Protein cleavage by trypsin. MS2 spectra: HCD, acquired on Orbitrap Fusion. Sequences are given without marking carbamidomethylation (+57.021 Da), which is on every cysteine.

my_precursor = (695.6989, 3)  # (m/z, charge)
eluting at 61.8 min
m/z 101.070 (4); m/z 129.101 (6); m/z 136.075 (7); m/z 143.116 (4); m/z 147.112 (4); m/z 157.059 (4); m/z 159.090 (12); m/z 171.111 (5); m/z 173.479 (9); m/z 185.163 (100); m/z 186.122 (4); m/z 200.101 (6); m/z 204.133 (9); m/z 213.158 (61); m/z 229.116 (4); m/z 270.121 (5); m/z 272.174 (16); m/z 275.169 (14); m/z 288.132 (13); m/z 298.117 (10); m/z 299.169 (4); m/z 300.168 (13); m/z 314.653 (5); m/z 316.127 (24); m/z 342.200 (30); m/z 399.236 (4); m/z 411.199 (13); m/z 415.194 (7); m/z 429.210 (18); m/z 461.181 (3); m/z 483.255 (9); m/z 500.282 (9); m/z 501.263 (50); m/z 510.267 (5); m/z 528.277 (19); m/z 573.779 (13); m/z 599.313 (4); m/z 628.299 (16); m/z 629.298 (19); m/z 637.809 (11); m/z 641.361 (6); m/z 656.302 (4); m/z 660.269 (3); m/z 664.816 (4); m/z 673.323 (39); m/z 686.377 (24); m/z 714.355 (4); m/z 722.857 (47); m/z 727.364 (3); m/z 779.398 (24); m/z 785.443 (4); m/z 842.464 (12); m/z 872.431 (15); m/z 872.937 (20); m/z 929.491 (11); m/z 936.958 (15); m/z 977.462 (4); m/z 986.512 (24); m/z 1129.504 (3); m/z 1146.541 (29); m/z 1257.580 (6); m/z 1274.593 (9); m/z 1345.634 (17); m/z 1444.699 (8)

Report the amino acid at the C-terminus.
That is lysine (K).

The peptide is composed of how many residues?
20 residues long.

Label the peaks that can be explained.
[(147.112, "y1 +K"), (204.133, "y2 +G"), (275.169, "y3 +A"), (501.263, "y5 +PE"), (686.377, "y7 +GK"), (785.443, "y8 +V"), (842.464, "y9 +G"), (929.491, "y10 +S"), (986.512, "y11 +G"), (1146.541, "y12 +C"), (573.779, "y12 2+"), (1274.593, "y13 +Q"), (637.809, "y13 2+"), (1345.634, "y14 +A"), (673.323, "y14 2+"), (1444.699, "y15 +V"), (722.857, "y15 2+"), (779.398, "y16 2+ +I"), (872.431, "y17 2+ +W"), (936.958, "y18 2+ +E"), (213.158, "b2 +LV"), (342.200, "b3 +E"), (528.277, "b4 +W"), (641.361, "b5 +I"), (129.101, "y1-H2O"), (186.122, "y2-H2O"), (483.255, "y5-H2O"), (1129.504, "y12-NH3"), (1257.580, "y13-NH3"), (629.298, "y13-NH3 2+"), (664.816, "y14-NH3 2+"), (714.355, "y15-NH3 2+"), (510.267, "b4-H2O"), (185.163, "a2"), (500.282, "a4"), (143.116, "int VA-CO"), (171.111, "int VA"), (200.101, "int AQ"), (229.116, "int VE"), (272.174, "int WI-CO"), (288.132, "int EW-CO"), (298.117, "int EW-H2O"), (299.169, "int VAQ"), (300.168, "int WI"), (316.127, "int EW"), (399.236, "int WIV"), (411.199, "int EWI-H2O"), (415.194, "int VEW"), (429.210, "int EWI"), (101.070, "imm Q"), (159.090, "imm W"), (872.937, "y17 2+ 13C")]

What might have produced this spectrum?
LVEWIVAQCGSGVGKPEAGK
Confidence: secure, 99%

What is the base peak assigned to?
Assignment for m/z 185.163: a2, i.e. the first 2 residues (LV), charge 1+, minus CO.